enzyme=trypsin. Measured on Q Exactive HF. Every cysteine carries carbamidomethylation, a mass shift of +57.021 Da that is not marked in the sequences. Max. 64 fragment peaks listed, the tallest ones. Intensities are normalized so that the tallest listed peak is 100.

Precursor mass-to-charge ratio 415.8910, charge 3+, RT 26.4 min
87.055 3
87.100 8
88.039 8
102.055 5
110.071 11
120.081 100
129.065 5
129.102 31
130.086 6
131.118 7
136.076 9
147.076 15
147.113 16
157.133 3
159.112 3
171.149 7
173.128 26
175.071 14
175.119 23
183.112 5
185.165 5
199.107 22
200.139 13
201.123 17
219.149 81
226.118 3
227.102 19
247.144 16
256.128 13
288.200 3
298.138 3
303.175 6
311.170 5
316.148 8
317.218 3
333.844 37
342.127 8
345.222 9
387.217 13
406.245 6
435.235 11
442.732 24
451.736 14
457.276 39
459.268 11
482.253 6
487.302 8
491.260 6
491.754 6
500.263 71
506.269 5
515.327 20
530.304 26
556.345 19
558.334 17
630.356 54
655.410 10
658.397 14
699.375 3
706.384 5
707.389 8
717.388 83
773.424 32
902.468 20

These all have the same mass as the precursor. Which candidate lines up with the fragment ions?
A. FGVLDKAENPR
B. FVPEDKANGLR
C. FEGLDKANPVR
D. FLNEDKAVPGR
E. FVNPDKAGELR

FVPEDKANGLR, candidate B.

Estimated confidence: confident
Labelled peaks: N immonium (87.055) | D immonium (88.039) | E immonium (102.055) | F immonium (120.081) | y1 (175.119) | int. PE-CO (199.107) | int. KA (200.139) | a2 (219.149) | int. PE (227.102) | b2 (247.144) | y2 (288.200) | y9^3 (333.844) | int. PED (342.127) | y3 (345.222) | y7^2 (387.217) | y8-H2O^2 (442.732) | y8^2 (451.736) | y4 (459.268) | y9-H2O^2 (491.260) | y9-NH3^2 (491.754) | y9^2 (500.263) | y5 (530.304) | y6 (658.397) | y7 (773.424) | y8 (902.468)